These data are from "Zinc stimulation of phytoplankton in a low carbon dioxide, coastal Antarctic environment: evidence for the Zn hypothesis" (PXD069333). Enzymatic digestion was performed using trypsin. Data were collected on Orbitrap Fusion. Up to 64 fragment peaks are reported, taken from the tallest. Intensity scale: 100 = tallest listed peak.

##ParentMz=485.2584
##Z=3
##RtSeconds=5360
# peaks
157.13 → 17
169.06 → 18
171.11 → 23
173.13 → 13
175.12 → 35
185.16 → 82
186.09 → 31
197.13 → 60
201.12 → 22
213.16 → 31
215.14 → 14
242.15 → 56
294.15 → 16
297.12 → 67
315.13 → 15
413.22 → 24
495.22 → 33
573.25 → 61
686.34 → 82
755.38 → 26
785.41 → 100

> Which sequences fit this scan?
EGQIGAIVLC(cam)HTR [0.99]

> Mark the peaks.
y1 175.12, y3 413.22, y4 573.25, y5 686.34, y6 785.41, b3 315.13, b2-H2O 169.06, b3-H2O 297.12, IG internal 171.11, IV-CO internal 185.16, GQ internal 186.09, IV internal 213.16, QI internal 242.15

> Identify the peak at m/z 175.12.
The peak at m/z 175.12 is the ion y1, which here means the last residue (R), charge 1+.